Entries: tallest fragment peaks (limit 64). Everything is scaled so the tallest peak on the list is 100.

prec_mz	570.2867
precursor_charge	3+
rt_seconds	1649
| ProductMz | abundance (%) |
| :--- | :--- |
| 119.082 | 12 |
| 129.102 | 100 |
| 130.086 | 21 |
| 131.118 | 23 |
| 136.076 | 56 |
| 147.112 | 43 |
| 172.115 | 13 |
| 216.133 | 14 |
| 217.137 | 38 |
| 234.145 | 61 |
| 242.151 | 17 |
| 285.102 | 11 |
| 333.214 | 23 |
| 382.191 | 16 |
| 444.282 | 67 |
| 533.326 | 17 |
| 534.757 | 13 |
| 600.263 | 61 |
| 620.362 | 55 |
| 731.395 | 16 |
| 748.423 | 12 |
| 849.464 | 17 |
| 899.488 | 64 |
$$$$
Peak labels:
129.102	y(1)-H2O
130.086	y(1)-NH3
136.076	immonium Y
147.112	y(1)
216.133	y(2)-H2O
217.137	a(2)
234.145	y(2)
285.102	internal HM(+15.99)
333.214	y(3)
382.191	b(3)
533.326	y(5)
600.263	b(5)
620.362	y(6)
731.395	y(7)-NH3
748.423	y(7)
849.464	y(8)
Best match: MIHM(+15.99)APYTQSSIVSK (90%); M(+15.99)IHMAPYTQSSIVSK (5%)
Chemical formula: C74H121N19O23S2
Calculated mass: 1707.8324 Da
Intensity explained: 73%
Residues whose order the peaks leave open: M1-H3, M4-A5, P6-Y7, S11-I12

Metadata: The sample was prepared from Microbacterium sp. Experimental condition: strain: HG3. Protein digestion was performed with trypsin. Instrument: Q Exactive HF.